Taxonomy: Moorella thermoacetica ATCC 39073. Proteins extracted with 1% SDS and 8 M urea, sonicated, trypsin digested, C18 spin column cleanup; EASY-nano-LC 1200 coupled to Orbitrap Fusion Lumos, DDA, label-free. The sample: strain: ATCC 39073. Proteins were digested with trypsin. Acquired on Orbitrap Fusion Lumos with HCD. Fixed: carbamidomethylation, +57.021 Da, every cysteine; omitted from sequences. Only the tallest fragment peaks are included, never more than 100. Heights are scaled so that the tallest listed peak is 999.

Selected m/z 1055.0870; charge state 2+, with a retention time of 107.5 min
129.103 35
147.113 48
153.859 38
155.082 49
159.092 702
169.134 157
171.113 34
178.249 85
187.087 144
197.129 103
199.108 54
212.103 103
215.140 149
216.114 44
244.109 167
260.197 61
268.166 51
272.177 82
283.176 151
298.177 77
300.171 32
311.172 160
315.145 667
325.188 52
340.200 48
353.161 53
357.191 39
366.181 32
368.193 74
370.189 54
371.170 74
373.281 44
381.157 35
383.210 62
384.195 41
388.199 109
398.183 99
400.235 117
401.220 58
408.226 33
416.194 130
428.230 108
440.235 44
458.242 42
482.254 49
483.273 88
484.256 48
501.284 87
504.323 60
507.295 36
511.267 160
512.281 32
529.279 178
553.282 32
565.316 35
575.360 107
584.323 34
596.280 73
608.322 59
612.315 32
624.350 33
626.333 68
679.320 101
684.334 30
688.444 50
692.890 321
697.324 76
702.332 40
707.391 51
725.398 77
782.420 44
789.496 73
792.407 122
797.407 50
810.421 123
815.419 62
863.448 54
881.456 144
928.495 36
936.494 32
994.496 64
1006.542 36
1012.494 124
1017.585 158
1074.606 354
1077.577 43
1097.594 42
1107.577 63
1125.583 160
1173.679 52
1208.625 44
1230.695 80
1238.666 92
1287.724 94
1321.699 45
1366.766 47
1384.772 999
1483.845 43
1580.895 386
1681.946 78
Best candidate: AGWITPVPGGVGPMTIAMLLK (99%)
Mods: none
Error: +3.2 ppm
Bonds covered: 17 of 20
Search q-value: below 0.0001
Taxon: Moorella thermoacetica
Labelled peaks: {"147.113": "y1", "260.197": "y2", "373.281": "y3", "504.323": "y4", "575.360": "y5", "688.444": "y6", "789.496": "y7", "1017.585": "y9", "1074.606": "y10", "1173.679": "y11", "1230.695": "y12", "1287.724": "y13", "1384.772": "y14", "692.890": "y14++", "1483.845": "y15", "1580.895": "y16", "1681.946": "y17", "315.145": "b3", "428.230": "b4", "529.279": "b5", "626.333": "b6", "725.398": "b7", "936.494": "b10", "129.103": "y1-H2O", "1366.766": "y14-H2O", "511.267": "b5-H2O", "608.322": "b6-H2O", "707.391": "b7-H2O", "400.235": "a4", "501.284": "a5", "155.082": "PG internal", "169.134": "PV-CO internal", "171.113": "TP-CO internal", "197.129": "PV internal", "199.108": "TP internal", "212.103": "PGG internal", "215.140": "IT internal", "216.114": "GW-CO internal", "244.109": "GW internal", "272.177": "WI-CO internal", "298.177": "TPV internal", "300.171": "WI internal", "311.172": "VPGG internal", "357.191": "GWI internal", "368.193": "PGGVG internal", "383.210": "WIT-H2O internal", "401.220": "WIT internal", "408.226": "PVPGG internal", "458.242": "GWIT internal", "507.295": "PVPGGV internal", "159.092": "imm. W"}